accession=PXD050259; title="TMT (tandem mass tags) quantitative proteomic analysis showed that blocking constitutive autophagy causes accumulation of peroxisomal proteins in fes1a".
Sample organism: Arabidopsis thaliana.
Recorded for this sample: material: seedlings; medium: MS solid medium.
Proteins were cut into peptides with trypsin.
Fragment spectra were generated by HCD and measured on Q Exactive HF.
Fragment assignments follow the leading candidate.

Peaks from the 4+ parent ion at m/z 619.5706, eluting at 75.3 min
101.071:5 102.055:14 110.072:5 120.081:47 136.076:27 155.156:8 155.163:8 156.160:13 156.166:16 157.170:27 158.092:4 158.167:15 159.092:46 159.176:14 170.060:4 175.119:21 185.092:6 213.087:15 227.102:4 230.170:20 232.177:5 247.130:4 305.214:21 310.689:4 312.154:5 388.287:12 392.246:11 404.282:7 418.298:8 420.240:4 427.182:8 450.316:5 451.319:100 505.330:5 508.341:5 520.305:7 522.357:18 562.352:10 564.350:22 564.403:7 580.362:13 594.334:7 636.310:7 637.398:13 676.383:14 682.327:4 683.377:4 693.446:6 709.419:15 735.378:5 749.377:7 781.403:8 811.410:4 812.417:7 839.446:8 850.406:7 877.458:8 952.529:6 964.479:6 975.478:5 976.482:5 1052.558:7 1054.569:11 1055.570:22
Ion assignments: 451.319 y1, 637.398 y2, 392.246 b1, 520.305 b2, 749.377 b4, 310.689 y2-NH3++, 312.154 int. PDV, 427.182 int. PDVD, 101.071 imm Q, 120.081 imm F, 159.092 imm W, 305.214 intact tag
Best hit: (+304.21)-SQNDTNLFPDVDSTWK(+304.21)
Estimated probability: 0.90
Molecular formula: C97[13C]14H169N23[15N]4O36 | Explained intensity: 35% | Bond coverage: 5 of 15 | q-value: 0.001